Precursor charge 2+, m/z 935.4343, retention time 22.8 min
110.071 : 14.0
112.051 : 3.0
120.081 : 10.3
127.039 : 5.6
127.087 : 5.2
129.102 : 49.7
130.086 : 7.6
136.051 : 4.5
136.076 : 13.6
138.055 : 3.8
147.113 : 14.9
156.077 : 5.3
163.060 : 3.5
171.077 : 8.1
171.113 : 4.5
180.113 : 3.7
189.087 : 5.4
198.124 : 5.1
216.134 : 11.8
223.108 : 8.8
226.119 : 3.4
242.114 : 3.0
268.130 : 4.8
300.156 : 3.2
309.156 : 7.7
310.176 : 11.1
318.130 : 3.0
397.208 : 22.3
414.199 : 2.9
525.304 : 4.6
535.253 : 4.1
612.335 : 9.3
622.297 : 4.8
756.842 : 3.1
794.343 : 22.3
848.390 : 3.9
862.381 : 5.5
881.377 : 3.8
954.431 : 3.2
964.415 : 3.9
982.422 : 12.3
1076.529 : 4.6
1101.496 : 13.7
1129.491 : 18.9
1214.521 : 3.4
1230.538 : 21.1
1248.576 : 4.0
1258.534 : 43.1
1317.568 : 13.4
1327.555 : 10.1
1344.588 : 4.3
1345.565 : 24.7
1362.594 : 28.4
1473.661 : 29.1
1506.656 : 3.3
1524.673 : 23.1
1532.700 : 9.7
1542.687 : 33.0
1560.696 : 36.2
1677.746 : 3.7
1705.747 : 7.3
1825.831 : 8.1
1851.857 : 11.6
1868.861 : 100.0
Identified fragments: 147.11 y1, 310.18 y2, 397.21 y3, 525.30 y4, 612.34 y5, 1076.53 y9, 1248.58 y11, 189.09 b2, 622.30 b5, 794.34 b7, 881.38 b8, 982.42 b9, 1129.49 b10, 1258.53 b11, 1345.57 b12, 1473.66 b13, 1560.70 b14, 862.38 b15++, 129.10 y1-H2O, 130.09 y1-NH3, 171.08 b2-H2O, 964.42 b9-H2O, 1327.56 b12-H2O, 1542.69 b14-H2O, 1705.75 b15-H2O, 954.43 a9, 1101.50 a10, 1230.54 a11, 1317.57 a12, 1532.70 a14, 198.12 int(SK-H2O), 216.13 int(SK), 120.08 imm(F), 136.08 imm(Y)
Likeliest peptide: TSYNRGDSTFESKSYK
Estimated confidence: high
Mods: none | Elemental formula: C80H120N22O30 | Theoretical neutral mass: 1868.8541 Da | Mass error: -0.0 ppm | Explained intensity: 63% | Cleavages seen: 11 of 15 | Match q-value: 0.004 | Protein match: Fibrinogen alpha chain (FGA, P02671) | Residues: 587-602

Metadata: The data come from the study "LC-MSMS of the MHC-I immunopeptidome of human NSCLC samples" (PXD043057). The origin of the sample is Homo sapiens. Recorded for this sample: material: lung tumor tissue; clinical group: non-small cell lung carcinoma; extract: MHC class I immunoprecipitation (W6/32), eluted peptides. The spectra come from peptides that were not subjected to protease digestion. Data were collected on orbitrap.